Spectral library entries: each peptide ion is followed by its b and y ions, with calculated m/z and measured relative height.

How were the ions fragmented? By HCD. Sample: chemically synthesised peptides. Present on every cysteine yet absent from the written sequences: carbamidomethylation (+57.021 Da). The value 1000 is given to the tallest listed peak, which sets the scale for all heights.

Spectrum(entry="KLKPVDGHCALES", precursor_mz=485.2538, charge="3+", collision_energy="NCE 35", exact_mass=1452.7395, peaks=[
    (553.7924, 1000, "b10(2+)"),
    (106.0499, 979, "y1"),
    (518.2739, 412, "b9(2+)"),
    (610.3344, 320, "b11(2+)"),
    (242.1863, 206, "b2"),
    (438.2585, 196, "b8(2+)"),
    (370.2813, 134, "b3"),
    (674.8557, 93, "b12(2+)"),
    (235.0925, 72, "y2"),
    (681.4294, 41, "b6"),
    (875.5098, 41, "b8"),
    (348.1765, 10, "y3")
])

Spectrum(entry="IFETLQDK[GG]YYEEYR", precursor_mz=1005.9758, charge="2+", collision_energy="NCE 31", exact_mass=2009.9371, peaks=[
    (1407.6176, 1000, "y9"),
    (1279.5590, 910, "y8"),
    (261.1598, 860, "b2"),
    (922.3941, 800, "y6"),
    (759.3308, 640, "y5"),
    (1164.5320, 630, "y7"),
    (338.1823, 540, "y2"),
    (596.2675, 440, "y4"),
    (949.4338, 430, "y13(2+)"),
    (467.2249, 370, "y3"),
    (491.2500, 370, "b4"),
    (1520.7015, 340, "y10"),
    (390.2024, 310, "b3"),
    (1621.7493, 230, "y11"),
    (175.1190, 220, "y1"),
    (811.3783, 170, "y11(2+)"),
    (1750.7919, 140, "y12"),
    (875.8996, 130, "y12(2+)"),
    (704.3124, 100, "y9(2+)"),
    (604.3341, 90, "b5"),
    (760.8544, 70, "y10(2+)"),
    (847.4196, 50, "b7"),
    (1252.6208, 50, "b9"),
    (732.3926, 40, "b6"),
    (1089.5575, 40, "b8")
])

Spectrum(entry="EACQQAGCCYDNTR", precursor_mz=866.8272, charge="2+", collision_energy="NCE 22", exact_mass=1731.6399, peaks=[
    (1045.3826, 1000, "y8"),
    (1116.4197, 720, "y9"),
    (766.7874, 520, "y12(2+)"),
    (828.3305, 290, "y6"),
    (1244.4783, 290, "y10"),
    (688.2719, 270, "b6"),
    (505.2365, 230, "y4"),
    (617.2348, 200, "b5"),
    (988.3611, 190, "y7"),
    (390.2096, 150, "y3"),
    (668.2998, 150, "y5"),
    (686.7721, 140, "y11(2+)"),
    (276.1666, 120, "y2"),
    (361.1176, 120, "b3"),
    (1372.5369, 110, "y11"),
    (489.1762, 100, "b4"),
    (175.1190, 80, "y1"),
    (905.3240, 70, "b8"),
    (745.2933, 60, "b7"),
    (1228.4180, 60, "b10"),
    (802.3060, 40, "y13(2+)"),
    (622.7428, 30, "y10(2+)"),
    (1065.3546, 30, "b9"),
    (1343.4449, 30, "b11"),
    (1457.4879, 20, "b12"),
    (1558.5355, 20, "b13"),
    (201.0870, 10, "b2")
])

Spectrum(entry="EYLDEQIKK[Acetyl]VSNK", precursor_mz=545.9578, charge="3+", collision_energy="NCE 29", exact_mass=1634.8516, peaks=[
    (615.8381, 1000, "y10(2+)"),
    (672.3801, 560, "y11(2+)"),
    (558.3246, 250, "y9(2+)"),
    (348.1878, 70, "y3"),
    (745.4567, 70, "y6"),
    (617.3617, 60, "y5"),
    (373.2320, 50, "y6(2+)"),
    (493.8033, 50, "y8(2+)"),
    (447.2562, 40, "y4"),
    (753.9117, 40, "y12(2+)"),
    (858.5407, 40, "y7"),
    (293.1132, 30, "b2"),
    (429.7740, 30, "y7(2+)"),
    (147.1128, 20, "y1"),
    (261.1557, 20, "y2"),
    (986.5993, 10, "y8")
])

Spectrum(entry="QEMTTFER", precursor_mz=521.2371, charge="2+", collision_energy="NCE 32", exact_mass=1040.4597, peaks=[
    (784.3658, 1000, "y6"),
    (653.3253, 990, "y5"),
    (552.2776, 790, "y4"),
    (451.2299, 430, "y3"),
    (175.1190, 260, "y1"),
    (913.4084, 190, "y7"),
    (258.1085, 130, "b2"),
    (304.1616, 120, "y2")
])

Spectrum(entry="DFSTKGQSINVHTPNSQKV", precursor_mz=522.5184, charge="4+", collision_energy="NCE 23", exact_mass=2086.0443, peaks=[
    (608.9903, 1000, "y17(3+)"),
    (263.1026, 100, "b2"),
    (579.9796, 80, "y16(3+)"),
    (562.2964, 60, "y10(2+)"),
    (672.3675, 30, "y6"),
    (546.2971, 20, "y15(3+)"),
    (658.0131, 20, "y18(3+)"),
    (662.3544, 20, "y12(2+)"),
    (754.8944, 20, "y14(2+)"),
    (618.8384, 10, "y11(2+)")
])

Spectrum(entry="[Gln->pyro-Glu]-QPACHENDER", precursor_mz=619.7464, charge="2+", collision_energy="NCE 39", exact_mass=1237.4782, peaks=[
    (304.1616, 1000, "y2"),
    (662.2740, 290, "y5"),
    (175.1190, 250, "y1"),
    (799.3329, 230, "y6"),
    (533.2314, 180, "y4"),
    (400.1701, 150, "y6(2+)"),
    (577.2188, 130, "b5"),
    (935.3312, 130, "b8"),
    (209.0921, 110, "b2"),
    (480.1854, 80, "y7(2+)"),
    (706.2614, 70, "b6"),
    (419.1885, 50, "y3"),
    (1030.4006, 50, "y8"),
    (820.3043, 40, "b7"),
    (959.3636, 40, "y7"),
    (515.7040, 30, "y8(2+)"),
    (440.1598, 20, "b4"),
    (1064.3738, 10, "b9")
])

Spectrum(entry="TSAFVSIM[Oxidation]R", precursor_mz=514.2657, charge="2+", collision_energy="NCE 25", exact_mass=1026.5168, peaks=[
    (522.2704, 1000, "y4"),
    (621.3389, 960, "y5"),
    (768.4073, 780, "y6"),
    (839.4444, 740, "y7"),
    (189.0870, 370, "b2"),
    (260.1241, 270, "b3"),
    (407.1925, 230, "b4"),
    (435.2384, 130, "y3"),
    (506.2609, 110, "b5"),
    (384.7073, 90, "y6(2+)"),
    (926.4764, 90, "y8"),
    (420.2258, 80, "y7(2+)"),
    (322.1544, 60, "y2"),
    (175.1190, 30, "y1"),
    (311.1731, 30, "y5(2+)"),
    (463.7419, 30, "y8(2+)")
])

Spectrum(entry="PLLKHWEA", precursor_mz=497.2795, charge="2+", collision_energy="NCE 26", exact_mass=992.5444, peaks=[
    (452.7556, 1000, "b7(2+)"),
    (783.4148, 780, "y6"),
    (211.1441, 450, "b2"),
    (896.4988, 320, "y7"),
    (542.2358, 220, "y4"),
    (670.3307, 210, "y5"),
    (388.2343, 200, "b6(2+)"),
    (775.4614, 150, "b6"),
    (448.7531, 140, "y7(2+)"),
    (324.2282, 120, "b3"),
    (452.3231, 100, "b4"),
    (405.1768, 90, "y3"),
    (589.3820, 90, "b5"),
    (219.0975, 80, "y2"),
    (392.2110, 50, "y6(2+)")
])

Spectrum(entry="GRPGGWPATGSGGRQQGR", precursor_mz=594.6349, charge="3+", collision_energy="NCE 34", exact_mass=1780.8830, peaks=[
    (784.8875, 1000, "y16(2+)"),
    (586.3000, 400, "y12(2+)"),
    (214.1299, 220, "b2"),
    (611.3049, 190, "b6"),
    (354.6824, 140, "b7(2+)"),
    (736.3611, 130, "y15(2+)"),
    (175.1190, 100, "y1"),
    (779.3947, 90, "b8"),
    (804.3929, 80, "b17(2+)"),
    (775.8822, 70, "b16(2+)"),
    (647.8236, 60, "b14(2+)"),
    (390.2010, 50, "b8(2+)"),
    (707.8503, 40, "y14(2+)"),
    (708.3576, 40, "b7"),
    (425.2256, 30, "b5"),
    (488.2576, 30, "y4"),
    (679.3396, 30, "y13(2+)"),
    (937.4639, 30, "b10")
])

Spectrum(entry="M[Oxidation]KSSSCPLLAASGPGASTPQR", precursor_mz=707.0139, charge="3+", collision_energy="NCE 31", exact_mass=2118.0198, peaks=[
    (813.4213, 1000, "y8"),
    (957.4749, 770, "y10"),
    (870.4428, 740, "y9"),
    (407.2143, 480, "y8(2+)"),
    (907.4012, 430, "b8"),
    (1028.5120, 430, "y11"),
    (1099.5491, 420, "y12"),
    (588.3100, 380, "y5"),
    (454.2042, 330, "b8(2+)"),
    (546.2648, 280, "b10(2+)"),
    (716.3686, 260, "y7"),
    (510.7463, 230, "b9(2+)"),
    (400.2303, 210, "y3"),
    (397.6622, 190, "b7(2+)"),
    (659.3471, 160, "y6"),
    (501.2780, 130, "y4"),
    (1212.6332, 130, "y13"),
    (435.7250, 120, "y9(2+)"),
    (1020.4853, 100, "b9"),
    (349.1358, 80, "b6(2+)"),
    (175.1190, 70, "y1"),
    (1091.5223, 60, "b10"),
    (276.1376, 50, "b2"),
    (514.7596, 40, "y11(2+)"),
    (581.7834, 40, "b11(2+)"),
    (1162.5594, 40, "b11"),
    (1306.6130, 40, "b13"),
    (479.2411, 30, "y10(2+)"),
    (625.2994, 30, "b12(2+)"),
    (1249.5916, 30, "b12")
])

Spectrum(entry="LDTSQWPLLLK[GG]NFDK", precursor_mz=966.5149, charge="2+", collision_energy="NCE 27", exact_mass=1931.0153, peaks=[
    (1201.6940, 1000, "y9"),
    (1387.7732, 250, "y10"),
    (731.3359, 190, "b6"),
    (878.4730, 150, "y6"),
    (545.2566, 100, "b5"),
    (765.3890, 100, "y5"),
    (991.5571, 80, "y7"),
    (330.1660, 50, "b3"),
    (523.2511, 50, "y4"),
    (694.3903, 50, "y10(2+)"),
    (852.4594, 50, "y13(2+)"),
    (1104.6411, 50, "y8"),
    (801.9355, 30, "y12(2+)"),
    (828.3887, 30, "b7"),
    (909.9729, 30, "y14(2+)"),
    (941.4727, 30, "b8"),
    (229.1183, 20, "b2")
])

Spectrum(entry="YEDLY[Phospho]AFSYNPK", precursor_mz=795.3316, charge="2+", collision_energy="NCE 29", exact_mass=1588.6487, peaks=[
    (1069.4391, 1000, "y8"),
    (408.1401, 900, "b3"),
    (826.4094, 800, "y7"),
    (1297.5500, 780, "y10"),
    (755.3723, 500, "y6"),
    (293.1132, 490, "b2"),
    (608.3038, 480, "y5"),
    (244.1656, 420, "y2"),
    (1182.5231, 330, "y9"),
    (358.2085, 260, "y3"),
    (591.7652, 160, "y9(2+)"),
    (764.2538, 100, "b5"),
    (521.2719, 90, "y4"),
    (649.2787, 70, "y10(2+)"),
    (1426.5927, 60, "y11"),
    (147.1128, 50, "y1"),
    (835.2910, 50, "b6"),
    (713.8000, 30, "y11(2+)"),
    (982.3594, 10, "b7")
])

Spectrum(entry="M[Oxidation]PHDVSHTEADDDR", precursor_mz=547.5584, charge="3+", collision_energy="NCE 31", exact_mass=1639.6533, peaks=[
    (290.1459, 1000, "y2"),
    (698.7899, 712, "y12(2+)"),
    (821.3271, 661, "y7"),
    (591.2369, 577, "y5"),
    (720.2795, 526, "y6"),
    (175.1190, 322, "y1"),
    (630.2604, 305, "y11(2+)"),
    (245.0954, 254, "b2"),
    (410.6740, 237, "b7(2+)"),
    (747.3162, 203, "y13(2+)"),
    (405.1729, 186, "y3"),
    (411.1672, 169, "y7(2+)"),
    (479.6967, 136, "y8(2+)"),
    (676.2646, 136, "b12(2+)"),
    (683.2817, 136, "b6"),
    (461.1978, 102, "b8(2+)"),
    (525.7191, 102, "b9(2+)"),
    (572.7469, 102, "y10(2+)"),
    (523.2127, 85, "y9(2+)"),
    (382.1544, 51, "b3"),
    (1144.4866, 51, "y10"),
    (596.2497, 34, "b5"),
    (618.7511, 34, "b11(2+)"),
    (733.7781, 34, "b13(2+)"),
    (820.3406, 34, "b7"),
    (958.3861, 34, "y8"),
    (1045.4181, 34, "y9"),
    (1259.5134, 34, "y11")
])